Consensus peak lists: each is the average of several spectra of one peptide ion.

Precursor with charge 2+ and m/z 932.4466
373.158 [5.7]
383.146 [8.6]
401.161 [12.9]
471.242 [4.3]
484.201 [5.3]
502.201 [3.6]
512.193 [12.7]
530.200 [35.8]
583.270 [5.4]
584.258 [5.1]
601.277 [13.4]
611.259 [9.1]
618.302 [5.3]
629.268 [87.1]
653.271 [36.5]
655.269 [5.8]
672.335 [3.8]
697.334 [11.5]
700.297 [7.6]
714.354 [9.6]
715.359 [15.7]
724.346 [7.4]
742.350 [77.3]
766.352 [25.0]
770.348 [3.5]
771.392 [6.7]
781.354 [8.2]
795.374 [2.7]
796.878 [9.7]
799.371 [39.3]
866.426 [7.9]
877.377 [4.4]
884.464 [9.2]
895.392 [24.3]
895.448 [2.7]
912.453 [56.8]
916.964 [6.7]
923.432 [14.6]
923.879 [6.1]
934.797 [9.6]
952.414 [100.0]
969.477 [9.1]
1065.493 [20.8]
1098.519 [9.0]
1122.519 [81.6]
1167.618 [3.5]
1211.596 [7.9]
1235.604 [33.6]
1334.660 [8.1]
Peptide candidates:
- N(deam)GVEEVLGLGELN(deam)DFEK 99%
Molecular formula: C81H126N18O32; Matched intensity: 87%; Cleavages seen: 10 of 16; Order taken from the database: N1-V3, N13-K17
What each peak is: 653.27 y5, 766.35 y6, 895.39 y7, 952.41 y8, 1065.49 y9, 1122.52 y10, 1235.60 y11, 618.30 y11^2+, 1334.66 y12, 796.88 y14^2+, 401.16 b4, 530.20 b5, 629.27 b6, 742.35 b7, 799.37 b8, 912.45 b9, 969.48 b10, 1098.52 b11, 1211.60 b12, 877.38 y7-H2O, 383.15 b4-H2O, 512.19 b5-H2O, 611.26 b6-H2O, 724.35 b7-H2O, 781.35 b8-H2O, 502.20 a5, 601.28 a6, 714.35 a7, 884.46 a9, 923.43 precursor-H2O^2+, 471.24 EEVL internal

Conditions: This one is from Zea mays. Peptides were fragmented with CID.